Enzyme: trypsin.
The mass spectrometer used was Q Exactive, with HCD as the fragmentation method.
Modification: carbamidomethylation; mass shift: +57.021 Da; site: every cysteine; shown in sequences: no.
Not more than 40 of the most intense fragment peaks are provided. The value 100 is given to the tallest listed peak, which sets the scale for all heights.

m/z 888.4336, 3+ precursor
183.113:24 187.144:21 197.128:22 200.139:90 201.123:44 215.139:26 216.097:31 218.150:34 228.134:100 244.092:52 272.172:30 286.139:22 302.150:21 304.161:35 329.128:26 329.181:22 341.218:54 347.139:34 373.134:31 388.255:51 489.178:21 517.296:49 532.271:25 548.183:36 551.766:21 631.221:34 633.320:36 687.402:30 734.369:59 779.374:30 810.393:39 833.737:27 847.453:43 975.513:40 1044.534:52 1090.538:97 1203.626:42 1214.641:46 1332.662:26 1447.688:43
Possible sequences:
1) QSMPGM[Oxidation]MDTILNLGLNDEAVEGLAK, likely
2) QSMPGMM[Oxidation]DTILNLGLNDEAVEGLAK, unlikely
Marked peaks under the best match: y2-H2O at 200.139 | y2-NH3 at 201.123 | b2 at 216.097 | y2 at 218.150 | VEG internal at 286.139 | b3-H2O at 329.128 | ILN internal at 341.218 | b3 at 347.139 | y4 at 388.255 | y5 at 517.296 | PGM[Oxidation]MD internal at 548.183 | b6-NH3 at 631.221 | y7 at 687.402